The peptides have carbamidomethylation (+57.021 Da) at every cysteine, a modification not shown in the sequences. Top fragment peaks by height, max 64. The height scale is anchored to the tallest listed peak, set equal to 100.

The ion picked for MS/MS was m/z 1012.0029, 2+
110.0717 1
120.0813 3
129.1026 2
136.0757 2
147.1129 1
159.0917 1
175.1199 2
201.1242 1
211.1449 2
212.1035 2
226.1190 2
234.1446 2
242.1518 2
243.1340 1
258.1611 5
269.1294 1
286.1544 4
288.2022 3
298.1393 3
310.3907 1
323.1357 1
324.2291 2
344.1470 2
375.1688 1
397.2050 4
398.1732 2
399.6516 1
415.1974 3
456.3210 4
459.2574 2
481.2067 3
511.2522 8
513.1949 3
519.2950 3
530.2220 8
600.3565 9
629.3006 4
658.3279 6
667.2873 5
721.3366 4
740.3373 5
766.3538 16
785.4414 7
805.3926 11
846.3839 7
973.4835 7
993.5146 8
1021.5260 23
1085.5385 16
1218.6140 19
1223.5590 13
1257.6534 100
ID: WVEDVHPLLEFFNYSK [99%]
Modified residues: none; Molecular formula: C98H135N21O26; Calculated monoisotopic mass: 2021.9887 Da; Explained intensity: 61%; Organism: Toxoplasma gondii; Order taken from the database: W1-V2, P7-E10
Matched peaks:
mz,ion
1257.6534,y10
1218.6140,b10
766.3538,b6
805.3926,y6
530.2220,b4
511.2522,y4
658.3279,y5
258.1611,a2
397.2050,y3
629.3006,b5
286.1544,b2
415.1974,b3
120.0813,immonium F
481.2067,internal EDVH
136.0757,immonium Y
234.1446,y2
344.1470,internal VED
324.2291,internal PLL
129.1026,y1-H2O
211.1449,internal PL
110.0717,immonium H
147.1129,y1
159.0917,immonium W
243.1340,internal LE

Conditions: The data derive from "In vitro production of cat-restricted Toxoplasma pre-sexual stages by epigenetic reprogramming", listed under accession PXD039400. The study covers Homo sapiens and Toxoplasma gondii RH. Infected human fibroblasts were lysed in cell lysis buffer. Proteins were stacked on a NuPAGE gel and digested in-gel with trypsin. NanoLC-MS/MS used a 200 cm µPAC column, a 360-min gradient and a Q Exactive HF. The protease here was trypsin. Source instrument: Q Exactive HF.